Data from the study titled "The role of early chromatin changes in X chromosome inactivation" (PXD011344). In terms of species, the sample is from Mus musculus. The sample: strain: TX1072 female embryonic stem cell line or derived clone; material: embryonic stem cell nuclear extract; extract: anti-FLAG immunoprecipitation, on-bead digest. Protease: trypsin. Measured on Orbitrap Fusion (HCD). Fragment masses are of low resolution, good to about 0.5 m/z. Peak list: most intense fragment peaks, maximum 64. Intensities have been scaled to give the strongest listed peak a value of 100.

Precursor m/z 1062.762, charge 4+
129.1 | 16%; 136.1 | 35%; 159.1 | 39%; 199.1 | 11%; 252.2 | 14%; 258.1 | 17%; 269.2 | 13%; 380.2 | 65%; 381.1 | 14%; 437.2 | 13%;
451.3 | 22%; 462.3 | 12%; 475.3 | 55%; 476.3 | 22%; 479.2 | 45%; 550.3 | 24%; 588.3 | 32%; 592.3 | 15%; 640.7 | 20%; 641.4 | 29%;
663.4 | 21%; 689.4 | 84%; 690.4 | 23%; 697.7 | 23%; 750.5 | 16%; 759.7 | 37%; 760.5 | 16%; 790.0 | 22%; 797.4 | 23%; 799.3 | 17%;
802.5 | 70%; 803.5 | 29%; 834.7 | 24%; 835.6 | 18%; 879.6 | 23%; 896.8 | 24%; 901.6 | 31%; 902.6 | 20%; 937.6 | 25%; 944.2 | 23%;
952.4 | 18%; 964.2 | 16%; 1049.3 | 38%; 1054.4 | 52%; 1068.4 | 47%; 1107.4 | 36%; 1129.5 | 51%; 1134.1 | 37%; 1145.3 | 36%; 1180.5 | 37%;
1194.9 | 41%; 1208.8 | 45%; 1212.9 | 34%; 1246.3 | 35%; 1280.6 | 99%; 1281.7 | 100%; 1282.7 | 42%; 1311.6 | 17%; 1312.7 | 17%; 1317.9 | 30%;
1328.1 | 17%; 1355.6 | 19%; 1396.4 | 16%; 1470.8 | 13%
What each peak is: none made
Peptide: unassigned